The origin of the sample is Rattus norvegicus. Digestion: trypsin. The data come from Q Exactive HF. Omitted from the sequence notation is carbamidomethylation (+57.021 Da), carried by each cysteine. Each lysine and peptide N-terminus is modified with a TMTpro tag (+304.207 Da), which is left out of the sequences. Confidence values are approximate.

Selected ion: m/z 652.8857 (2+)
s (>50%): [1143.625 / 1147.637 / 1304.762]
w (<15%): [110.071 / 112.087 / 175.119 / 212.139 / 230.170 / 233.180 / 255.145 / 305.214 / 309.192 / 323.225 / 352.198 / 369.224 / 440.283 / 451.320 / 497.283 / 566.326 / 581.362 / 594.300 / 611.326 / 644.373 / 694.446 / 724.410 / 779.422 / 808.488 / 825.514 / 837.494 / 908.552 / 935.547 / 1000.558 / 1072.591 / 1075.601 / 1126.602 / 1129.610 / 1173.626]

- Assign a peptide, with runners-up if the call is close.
  YLLNQPPR
Match probability: 99%

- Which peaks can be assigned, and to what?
  175.119	y1 +R
369.224	y3 +PP
497.283	y4 +Q
611.326	y5 +N
724.410	y6 +L
837.494	y7 +L
581.362	b2 +YL
694.446	b3 +L
808.488	b4 +N
255.145	y2-NH3
352.198	y3-NH3
594.300	y5-NH3
440.283	a1
644.373	precursor-NH3(2+)
1304.762	precursor
112.087	imm. R-NH3
305.214	whole tag

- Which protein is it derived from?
  Arachidonate--CoA ligase (Slc27a4, A6JTS4), residues 340 to 347.